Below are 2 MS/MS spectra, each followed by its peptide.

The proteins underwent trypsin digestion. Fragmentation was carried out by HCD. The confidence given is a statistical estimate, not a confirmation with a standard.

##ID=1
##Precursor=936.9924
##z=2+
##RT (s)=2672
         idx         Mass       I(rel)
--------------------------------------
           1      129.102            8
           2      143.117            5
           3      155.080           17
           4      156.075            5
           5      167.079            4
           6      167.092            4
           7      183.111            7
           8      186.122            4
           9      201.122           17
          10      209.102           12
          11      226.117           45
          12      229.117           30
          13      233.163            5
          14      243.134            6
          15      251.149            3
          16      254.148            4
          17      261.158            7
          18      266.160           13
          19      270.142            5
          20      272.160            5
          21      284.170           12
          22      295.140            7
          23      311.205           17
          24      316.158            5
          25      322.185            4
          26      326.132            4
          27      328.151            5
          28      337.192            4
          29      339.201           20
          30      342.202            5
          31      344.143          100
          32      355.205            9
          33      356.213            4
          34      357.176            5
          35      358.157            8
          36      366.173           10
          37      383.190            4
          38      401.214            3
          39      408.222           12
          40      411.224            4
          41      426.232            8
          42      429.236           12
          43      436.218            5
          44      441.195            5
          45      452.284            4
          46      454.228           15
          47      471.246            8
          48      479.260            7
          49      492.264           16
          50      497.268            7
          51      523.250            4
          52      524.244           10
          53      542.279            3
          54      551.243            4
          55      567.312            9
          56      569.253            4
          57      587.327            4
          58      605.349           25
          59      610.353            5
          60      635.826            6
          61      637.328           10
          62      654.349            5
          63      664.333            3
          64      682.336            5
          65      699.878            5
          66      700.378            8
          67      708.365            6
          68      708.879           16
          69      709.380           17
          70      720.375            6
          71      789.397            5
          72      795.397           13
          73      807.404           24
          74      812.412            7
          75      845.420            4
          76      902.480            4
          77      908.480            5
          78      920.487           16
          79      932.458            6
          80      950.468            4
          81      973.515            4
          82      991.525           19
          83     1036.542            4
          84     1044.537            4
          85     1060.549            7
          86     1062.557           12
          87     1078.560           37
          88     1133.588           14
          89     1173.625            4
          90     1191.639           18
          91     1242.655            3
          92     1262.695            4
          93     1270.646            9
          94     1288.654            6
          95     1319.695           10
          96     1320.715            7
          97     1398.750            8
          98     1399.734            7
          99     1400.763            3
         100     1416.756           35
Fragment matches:
* 129.102 = y1-H2O
* 155.080 = PG internal
* 201.122 = a2
* 209.102 = HA internal
* 226.117 = PGA internal
* 229.117 = b2
* 251.149 = LH internal
* 254.148 = ALS-H2O internal
* 266.160 = y2-H2O
* 272.160 = ALS internal
* 284.170 = y2
* 322.185 = LHA internal
* 326.132 = b3-H2O
* 339.201 = LPGA internal
* 344.143 = b3
* 355.205 = y3
* 366.173 = DLH internal
* 383.190 = DLPG internal
* 426.232 = PGALS internal
* 441.195 = DDLP internal
* 492.264 = y4
* 497.268 = PGALSA internal
* 605.349 = y5
* 664.333 = b7-H2O
* 682.336 = b7
* 699.878 = y14-H2O^2
* 700.378 = y14-H2O^2 13C
* 708.879 = y14^2
* 709.380 = y14^2 13C
* 720.375 = y6
* 789.397 = y7-H2O
* 807.404 = y7
* 902.480 = y8-H2O
* 920.487 = y8
* 973.515 = y9-H2O
* 991.525 = y9
* 1060.549 = y10-H2O
* 1078.560 = y10
* 1173.625 = y11-H2O
* 1191.639 = y11
* 1319.695 = y13
* 1398.750 = y14-H2O
* 1399.734 = y14-NH3
* 1416.756 = y14
Possible identities:
1. LDDLPGALSALSDLHAHK, probability 99%
Monoisotopic mass: 1871.9741 Da
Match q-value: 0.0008
Residues the ladder does not order: L1-D2, G6-A7, H17-K18

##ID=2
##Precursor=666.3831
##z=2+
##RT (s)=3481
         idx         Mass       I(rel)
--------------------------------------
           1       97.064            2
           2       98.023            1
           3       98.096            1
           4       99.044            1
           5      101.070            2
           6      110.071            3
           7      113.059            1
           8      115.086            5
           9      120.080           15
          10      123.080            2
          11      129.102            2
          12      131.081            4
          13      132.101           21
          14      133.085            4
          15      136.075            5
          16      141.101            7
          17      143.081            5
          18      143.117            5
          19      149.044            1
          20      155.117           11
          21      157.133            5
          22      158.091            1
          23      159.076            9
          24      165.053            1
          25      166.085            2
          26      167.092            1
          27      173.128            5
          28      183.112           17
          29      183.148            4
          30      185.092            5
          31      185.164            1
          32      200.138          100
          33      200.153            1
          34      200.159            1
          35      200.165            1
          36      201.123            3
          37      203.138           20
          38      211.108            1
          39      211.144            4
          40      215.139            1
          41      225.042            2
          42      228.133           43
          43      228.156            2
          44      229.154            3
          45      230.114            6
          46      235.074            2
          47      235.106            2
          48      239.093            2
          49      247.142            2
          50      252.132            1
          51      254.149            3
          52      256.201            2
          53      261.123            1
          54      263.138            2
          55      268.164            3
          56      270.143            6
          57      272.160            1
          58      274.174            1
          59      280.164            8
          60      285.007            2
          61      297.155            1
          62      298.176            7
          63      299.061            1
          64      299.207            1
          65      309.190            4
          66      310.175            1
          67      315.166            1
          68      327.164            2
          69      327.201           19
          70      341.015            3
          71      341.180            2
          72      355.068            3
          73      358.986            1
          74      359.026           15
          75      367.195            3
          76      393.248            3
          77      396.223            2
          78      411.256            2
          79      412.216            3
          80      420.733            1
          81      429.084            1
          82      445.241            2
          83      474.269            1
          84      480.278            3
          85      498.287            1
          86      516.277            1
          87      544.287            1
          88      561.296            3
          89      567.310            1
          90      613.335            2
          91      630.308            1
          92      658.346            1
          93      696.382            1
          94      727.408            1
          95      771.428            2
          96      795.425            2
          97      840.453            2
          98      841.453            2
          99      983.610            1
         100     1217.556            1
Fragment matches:
* 115.086 = AA-CO internal
* 120.080 = F immonium
* 131.081 = SA-CO internal
* 132.101 = y1
* 143.081 = AA internal
* 159.076 = SA internal
* 173.128 = LS-CO internal
* 183.112 = LS-H2O internal
* 183.148 = PL-CO internal
* 185.092 = SP internal
* 200.138 = a2
* 201.123 = LS internal
* 203.138 = y2
* 211.108 = b2-NH3
* 211.144 = PL internal
* 228.133 = b2
* 230.114 = SAA internal
* 235.106 = FS internal
* 247.142 = VF internal
* 254.149 = ISA-H2O internal
* 272.160 = ISA internal
* 274.174 = y3
* 280.164 = SPL-H2O internal
* 298.176 = SPL internal
* 299.207 = a3
* 309.190 = b3-H2O
* 310.175 = b3-NH3
* 327.201 = b3
* 411.256 = PLSI internal
* 445.241 = FSPL internal
* 474.269 = b4
* 498.287 = PLSIS internal
* 561.296 = b5
* 658.346 = b6
* 840.453 = b8-H2O
Possible identities:
1. NIVFSPLSISAAL, probability 99%
Monoisotopic mass: 1330.7497 Da
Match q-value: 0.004
Residues the ladder does not order: N1-I2, L7-S10